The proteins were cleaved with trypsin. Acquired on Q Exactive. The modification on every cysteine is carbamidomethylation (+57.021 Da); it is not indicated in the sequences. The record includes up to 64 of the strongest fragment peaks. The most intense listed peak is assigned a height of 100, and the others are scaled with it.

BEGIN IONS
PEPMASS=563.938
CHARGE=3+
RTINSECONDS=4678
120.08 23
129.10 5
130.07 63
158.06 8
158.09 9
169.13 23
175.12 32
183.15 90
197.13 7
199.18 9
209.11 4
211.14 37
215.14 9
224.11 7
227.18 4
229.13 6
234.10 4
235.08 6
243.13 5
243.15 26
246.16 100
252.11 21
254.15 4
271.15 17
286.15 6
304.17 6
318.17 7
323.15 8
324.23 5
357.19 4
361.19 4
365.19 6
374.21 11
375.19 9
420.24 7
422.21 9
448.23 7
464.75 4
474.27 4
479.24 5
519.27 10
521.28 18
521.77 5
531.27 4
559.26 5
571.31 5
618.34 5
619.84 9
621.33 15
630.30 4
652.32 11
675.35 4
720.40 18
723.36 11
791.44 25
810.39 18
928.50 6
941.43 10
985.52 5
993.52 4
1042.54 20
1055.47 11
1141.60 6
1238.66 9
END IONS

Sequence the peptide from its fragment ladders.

Given a precursor m/z of 563.938 and a charge of 3+, the neutral mass equals 1688.792 Da.

Reading the y ions from the C-terminus, with water plus a proton (19.018) as the start:
y1 175.12: +156.10 = R
y3 374.21: +199.09 = a gap that fits A + Q (order open)
y4 521.28: +147.07 = F
y5 652.32: +131.04 = M
y6 723.36: +71.04 = A
y7 810.39: +87.03 = S
y8 941.43: +131.04 = M
y9 1055.47: +114.04 = N
Difference between MH+ and the last y ion: 634.33 = a gap, not read here

Beginning at a proton (1.007), read the b ions from the N-terminus:
b1 158.06: +157.05 = M with the terminal +26.02
b2 271.15: +113.09 = L/I

Joining the ladders at b 271.15 and y 1055.47: 364.19 = a gap, not read here

Sequence with mass gaps: [+26.0157]-ML[gap 364.19]NMSAMF[gap 199.09]R. I and L are not distinguished.

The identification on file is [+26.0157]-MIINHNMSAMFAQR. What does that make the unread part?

The gap of 364.19 is INH, calculated 364.186.
The gap of 199.09 is AQ, calculated 199.096.
Calculated mass 1688.795 Da; observed 1688.792 Da.

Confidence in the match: 90%
Labelled peaks:
- 120.08: immonium F
- 130.07: a1
- 158.06: b1
- 158.09: y1-NH3
- 175.12: y1
- 243.15: a2
- 271.15: b2
- 286.15: y2-NH3
- 318.17: b5++
- 357.19: y3-NH3
- 365.19: int(INH)
- 374.21: y3
- 375.19: b6++
- 479.24: int(INHN)
- 521.28: y4
- 652.32: y5
- 723.36: y6
- 810.39: y7
- 941.43: y8
- 1055.47: y9